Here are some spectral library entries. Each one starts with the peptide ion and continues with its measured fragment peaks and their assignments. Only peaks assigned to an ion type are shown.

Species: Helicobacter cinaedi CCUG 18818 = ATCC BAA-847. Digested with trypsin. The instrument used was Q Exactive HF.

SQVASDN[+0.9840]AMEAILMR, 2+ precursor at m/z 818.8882
101.071[3] "imm Q", 143.118[4] "internal VA-CO", 159.076[3] "internal AS"
171.113[5] "internal VA", 175.120[11] "y1", 188.103[3] "a2"
198.088[2] "b2-H2O", 199.071[7] "b2-NH3", 200.139[2] "internal QV-CO"
216.098[100] "b2", 228.133[3] "internal QV", 258.145[3] "internal VAS"
297.156[2] "b3-H2O", 298.138[3] "b3-NH3", 299.171[1] "internal QVA"
306.160[5] "y2", 315.166[32] "b3", 332.126[1] "internal AME"
368.194[2] "b4-H2O", 369.177[3] "b4-NH3", 386.204[5] "b4"
419.243[11] "y3", 532.330[4] "y4", 603.365[13] "y5"
732.408[9] "y6", 863.448[21] "y7", 934.484[43] "y8"
1032.490[3] "y9-NH3", 1049.512[39] "y9", 1164.539[19] "y10"
1251.570[38] "y11", 1304.595[4] "y12-H2O", 1322.609[42] "y12"
1421.675[15] "y13"
Estimated confidence: very strong

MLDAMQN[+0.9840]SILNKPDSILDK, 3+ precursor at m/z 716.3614
104.053[42] "imm M", 129.102[36] "y1-H2O", 130.086[12] "y1-NH3"
147.113[32] "y1", 217.137[100] "a2", 245.132[21] "b2"
262.138[21] "y2", 300.155[12] "internal LDA", 318.112[9] "internal DAM"
360.158[33] "b3", 375.224[13] "y3", 575.344[13] "y5"
671.882[15] "y12++", 729.400[19] "y13++", 784.908[16] "y14-NH3++"
787.418[47] "y7", 915.514[12] "y8", 1029.559[23] "y9"
1142.644[23] "y10", 1457.777[14] "y13"
Estimated confidence: strong

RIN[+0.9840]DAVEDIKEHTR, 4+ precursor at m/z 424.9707
102.055[7] "imm E", 110.072[6] "imm H", 143.118[12] "internal AV-CO"
171.113[6] "internal AV", 175.119[11] "y1", 201.123[17] "internal IN[+0.9840]-CO"
227.065[6] "internal ED-H2O", 229.118[4] "internal IN[+0.9840]", 242.194[4] "a2"
245.076[13] "internal ED", 270.192[15] "b2", 276.166[11] "y2"
344.144[5] "internal IN[+0.9840]D", 385.218[20] "b3", 392.227[25] "y6++"
395.207[4] "internal KEH", 413.225[31] "y3", 449.740[14] "y7++"
482.236[4] "b4-H2O", 483.224[4] "b4-NH3", 496.250[4] "internal KEHT"
500.246[100] "b4", 505.256[40] "b9-H2O++", 524.257[5] "y4-H2O"
542.267[53] "y4", 553.275[5] "b5-H2O", 563.796[8] "y9++"
571.283[79] "b5", 783.449[8] "y6", 898.465[6] "y7"
Estimated confidence: very strong